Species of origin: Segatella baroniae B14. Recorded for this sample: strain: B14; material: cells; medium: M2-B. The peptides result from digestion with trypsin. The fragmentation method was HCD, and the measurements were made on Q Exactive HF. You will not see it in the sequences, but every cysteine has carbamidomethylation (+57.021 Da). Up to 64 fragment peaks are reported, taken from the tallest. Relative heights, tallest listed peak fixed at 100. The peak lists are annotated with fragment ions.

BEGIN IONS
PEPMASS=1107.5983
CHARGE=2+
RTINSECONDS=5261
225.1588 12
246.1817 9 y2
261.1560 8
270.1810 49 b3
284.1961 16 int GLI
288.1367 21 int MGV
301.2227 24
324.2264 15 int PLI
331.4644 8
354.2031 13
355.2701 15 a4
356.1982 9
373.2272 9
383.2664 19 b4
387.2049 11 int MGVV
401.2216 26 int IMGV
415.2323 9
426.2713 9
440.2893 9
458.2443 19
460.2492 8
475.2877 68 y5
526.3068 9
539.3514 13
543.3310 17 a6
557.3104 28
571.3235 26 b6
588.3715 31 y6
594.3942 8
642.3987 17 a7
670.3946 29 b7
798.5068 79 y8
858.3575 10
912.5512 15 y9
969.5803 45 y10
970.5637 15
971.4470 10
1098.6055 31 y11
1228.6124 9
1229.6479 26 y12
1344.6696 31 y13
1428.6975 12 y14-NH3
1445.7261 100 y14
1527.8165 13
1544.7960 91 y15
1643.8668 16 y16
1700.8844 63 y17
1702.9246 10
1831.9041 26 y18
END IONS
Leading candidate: VGLIMGVVTDMEGNPLIGATVK 0.99
PTMs: none; Calculated mass: 2213.1800 Da; Mass error: +0.9 ppm; Explained intensity: 78%; Taxon: Segatella baroniae; Order not fixed by the main ion series: V1-L3, P15-L16, G18-T20, V21-K22